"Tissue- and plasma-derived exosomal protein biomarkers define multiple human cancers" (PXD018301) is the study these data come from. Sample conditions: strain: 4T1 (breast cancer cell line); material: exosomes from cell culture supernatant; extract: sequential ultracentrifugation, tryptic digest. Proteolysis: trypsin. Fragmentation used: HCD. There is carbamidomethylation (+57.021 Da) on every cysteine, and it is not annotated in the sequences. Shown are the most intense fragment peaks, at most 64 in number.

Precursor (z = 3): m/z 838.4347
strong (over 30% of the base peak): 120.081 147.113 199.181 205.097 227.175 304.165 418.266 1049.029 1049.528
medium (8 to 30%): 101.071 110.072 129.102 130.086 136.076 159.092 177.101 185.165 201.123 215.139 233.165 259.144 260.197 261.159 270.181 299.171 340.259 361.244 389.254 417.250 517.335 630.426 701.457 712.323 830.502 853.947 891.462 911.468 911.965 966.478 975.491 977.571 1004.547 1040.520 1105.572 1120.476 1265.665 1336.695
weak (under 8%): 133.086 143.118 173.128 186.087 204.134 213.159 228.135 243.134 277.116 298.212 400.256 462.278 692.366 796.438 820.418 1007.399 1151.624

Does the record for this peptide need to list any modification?
Nope.

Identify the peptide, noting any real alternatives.
FGVLFQDDRCANLFEALVGTLK 99%

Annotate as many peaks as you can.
{"147.11": "y1+ +K", "260.20": "y2+ +L", "361.24": "y3+ +T", "418.27": "y4+ +G", "517.34": "y5+ +V", "630.43": "y6+ +L", "701.46": "y7+ +A", "830.50": "y8+ +E", "977.57": "y9+ +F", "796.44": "y14++", "853.95": "y15++ +D", "911.47": "y16++ +D", "975.49": "y17++ +Q", "1049.03": "y18++ +F", "1105.57": "y19++ +L", "205.10": "b2+ +FG", "304.17": "b3+ +V", "417.25": "b4+ +L", "712.32": "b12++", "129.10": "y1-H2O+", "130.09": "y1-NH3+", "400.26": "y4-H2O+", "201.12": "y4-NH3++", "966.48": "y17-H2O++", "1040.52": "y18-NH3++", "177.10": "a2+", "389.25": "a4+", "185.17": "internal-VL-CO", "186.09": "internal-AN", "213.16": "internal-VL", "215.14": "internal-TL", "228.14": "internal-NL", "233.17": "internal-LF-CO", "261.16": "internal-LF", "270.18": "internal-GVL", "277.12": "internal-FE", "299.17": "internal-ANL", "101.07": "Q immonium", "120.08": "F immonium", "911.97": "y16++ isotope", "1049.53": "y18++ isotope"}
Further peaks fit a co-eluting peptide: ILLANFLAQTEALMK (2+), giving b2+ 227.18, b3+ 340.26, y4+ 462.28, y6+ 692.37, y7+ 820.42, y8+ 891.46, y9+ 1004.55, y12+ 1336.70